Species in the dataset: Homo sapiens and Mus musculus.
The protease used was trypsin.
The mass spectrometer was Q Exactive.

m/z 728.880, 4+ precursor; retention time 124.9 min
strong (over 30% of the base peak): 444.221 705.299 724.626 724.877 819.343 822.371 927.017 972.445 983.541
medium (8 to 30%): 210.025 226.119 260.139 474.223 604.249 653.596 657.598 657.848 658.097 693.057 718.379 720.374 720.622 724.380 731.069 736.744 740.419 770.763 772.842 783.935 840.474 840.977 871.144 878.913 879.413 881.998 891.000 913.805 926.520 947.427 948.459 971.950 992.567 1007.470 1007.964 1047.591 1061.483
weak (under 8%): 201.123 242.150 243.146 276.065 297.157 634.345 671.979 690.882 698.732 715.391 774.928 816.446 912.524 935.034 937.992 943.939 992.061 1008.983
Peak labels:
- y4, 444.221
- y5 +C(+57.02), 604.249
- y6 +T, 705.299
- y7 +N, 819.343
- y8(2+) +K, 474.223
- y9 +N, 1061.483
- y24(4+), 657.598
- b12(2+), 634.345
- b13(2+) +L, 690.882
- b14(2+) +V, 740.419
- b15(2+) +S, 783.935
- b16(2+) +I, 840.474
- b17(2+) +T, 891.000
- b18(2+) +A, 926.520
- b19(2+) +N, 983.541
- b20(2+) +K, 1047.591
- b20(3+), 698.732
- b21(3+) +N, 736.744
- b15-18(2+), 774.928
- b17-18(2+), 881.998
- precursor-18(4+), 724.380
- precursor-17(4+), 724.626
- int. SI, 201.123
- int. NK, 243.146
- y24(4+) 13C, 657.848
- y24(4+) 13C2, 658.097
- precursor-17(4+) 13C, 724.877
- b16(2+) 13C, 840.977
- b18(2+) 13C, 927.017
Match: GLDGARAERVLELVSITANKNTC(+57.02)PGDR
Assignment confidence: 0.90
Chemical formula: C120H206N40O42S; Calculated monoisotopic mass: 2911.4934 Da; Matched intensity: 60%; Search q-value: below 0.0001